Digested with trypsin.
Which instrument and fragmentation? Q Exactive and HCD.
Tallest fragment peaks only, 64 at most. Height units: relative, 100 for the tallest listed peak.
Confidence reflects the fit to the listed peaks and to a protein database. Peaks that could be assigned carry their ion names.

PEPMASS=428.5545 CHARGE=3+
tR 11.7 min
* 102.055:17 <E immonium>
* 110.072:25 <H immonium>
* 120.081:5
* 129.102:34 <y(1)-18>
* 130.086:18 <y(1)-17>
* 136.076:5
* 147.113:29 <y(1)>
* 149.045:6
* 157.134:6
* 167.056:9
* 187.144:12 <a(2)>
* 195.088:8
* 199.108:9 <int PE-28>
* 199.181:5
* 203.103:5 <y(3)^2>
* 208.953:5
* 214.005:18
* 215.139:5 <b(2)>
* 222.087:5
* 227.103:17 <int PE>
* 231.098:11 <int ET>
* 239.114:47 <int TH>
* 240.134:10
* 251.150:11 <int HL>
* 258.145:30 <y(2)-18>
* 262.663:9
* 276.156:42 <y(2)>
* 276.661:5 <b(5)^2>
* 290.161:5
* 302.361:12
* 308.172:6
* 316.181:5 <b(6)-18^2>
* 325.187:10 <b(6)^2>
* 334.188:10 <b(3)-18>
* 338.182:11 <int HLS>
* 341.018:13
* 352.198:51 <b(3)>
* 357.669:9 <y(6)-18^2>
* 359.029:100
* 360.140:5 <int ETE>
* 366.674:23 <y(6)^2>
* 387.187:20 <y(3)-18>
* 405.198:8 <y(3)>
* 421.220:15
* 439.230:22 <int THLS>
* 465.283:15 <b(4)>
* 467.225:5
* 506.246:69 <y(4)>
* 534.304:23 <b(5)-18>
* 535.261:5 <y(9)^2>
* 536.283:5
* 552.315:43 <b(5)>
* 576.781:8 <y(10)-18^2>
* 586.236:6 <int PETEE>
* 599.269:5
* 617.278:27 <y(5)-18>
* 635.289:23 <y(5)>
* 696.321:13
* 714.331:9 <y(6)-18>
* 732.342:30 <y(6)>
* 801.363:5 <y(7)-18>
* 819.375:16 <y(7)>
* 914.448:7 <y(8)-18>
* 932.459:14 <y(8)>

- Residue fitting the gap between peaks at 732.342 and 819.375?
  The interval measures 87.033 and matches serine (S), residue mass 87.032.

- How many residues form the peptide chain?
  A total of 11 residues.

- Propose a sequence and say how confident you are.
  ITHLSPETEEK
Certainty: 0.99

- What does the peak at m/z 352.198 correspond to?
  The annotation at m/z 352.198 is b(3), which stands for the first 3 residues (ITH), charge 1+.

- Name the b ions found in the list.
  b2, b3, b4, b5 and b6.

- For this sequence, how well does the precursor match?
  Using the theoretical m/z of 428.5541, one obtains an error of +0.9 ppm.

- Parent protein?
  Transmembrane protein (NCTC12000_01895, A0A378K5B3), residues 1119 to 1129; number of other genes with the same peptide: 3.